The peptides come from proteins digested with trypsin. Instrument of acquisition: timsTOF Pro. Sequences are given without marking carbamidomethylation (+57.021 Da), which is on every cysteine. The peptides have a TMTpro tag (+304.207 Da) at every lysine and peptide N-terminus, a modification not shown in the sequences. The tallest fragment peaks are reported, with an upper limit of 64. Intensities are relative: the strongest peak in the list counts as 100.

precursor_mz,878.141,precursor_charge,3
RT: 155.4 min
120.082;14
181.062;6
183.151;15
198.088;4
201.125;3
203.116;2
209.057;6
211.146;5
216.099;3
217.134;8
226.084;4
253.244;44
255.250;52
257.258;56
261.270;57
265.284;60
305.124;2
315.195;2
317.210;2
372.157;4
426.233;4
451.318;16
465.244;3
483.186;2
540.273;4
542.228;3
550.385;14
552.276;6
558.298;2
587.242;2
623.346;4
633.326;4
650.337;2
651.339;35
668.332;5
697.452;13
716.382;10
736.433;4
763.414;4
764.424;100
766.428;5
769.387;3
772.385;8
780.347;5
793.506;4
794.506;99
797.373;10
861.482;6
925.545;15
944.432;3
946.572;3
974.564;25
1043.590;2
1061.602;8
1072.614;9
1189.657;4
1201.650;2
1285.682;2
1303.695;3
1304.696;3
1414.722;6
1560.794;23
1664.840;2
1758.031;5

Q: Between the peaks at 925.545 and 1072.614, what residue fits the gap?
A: Gap: 147.069 | Match: phenylalanine (F) | Residue mass: 147.068

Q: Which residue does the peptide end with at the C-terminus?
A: Lysine, i.e. K.

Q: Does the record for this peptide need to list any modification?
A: No.

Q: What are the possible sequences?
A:
#1 CSVLPLSQNQEFMPFVK: 99%

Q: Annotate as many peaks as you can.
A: 764.424 is b4, 794.506 is y4, 651.339 is b3, 974.564 is b6, 1560.794 is b11, 451.318 is y1, 925.545 is y5, 120.082 is Imm-F, 550.385 is y2, 697.452 is y3, 1072.614 is y6, 1061.602 is b7, 552.276 is b2, 861.482 is b5, 1414.722 is b10-NH3, 668.332 is internal-PLSQNQ, 198.088 is internal-SQ-H2O, 426.233 is internal-PLSQ, 540.273 is internal-PLSQN, 633.326 is b3-H2O, 623.346 is a3, 736.433 is a4, 1189.657 is b8, 1304.696 is b9 13C, 216.099 is internal-SQ, 1303.695 is b9, 946.572 is a6, 465.244 is b1, 1285.682 is b9-H2O, 1043.590 is b7-H2O, 1201.650 is y7

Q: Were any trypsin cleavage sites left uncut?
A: The peptide contains none.

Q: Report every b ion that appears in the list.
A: b1, b2, b3, b4, b5, b6, b7, b8, b9 and b11.

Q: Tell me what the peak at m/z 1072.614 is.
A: m/z 1072.614 is due to y6, that is, the last 6 residues (FMPFVK), charge 1+.

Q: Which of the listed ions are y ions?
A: y1, y2, y3, y4, y5, y6 and y7.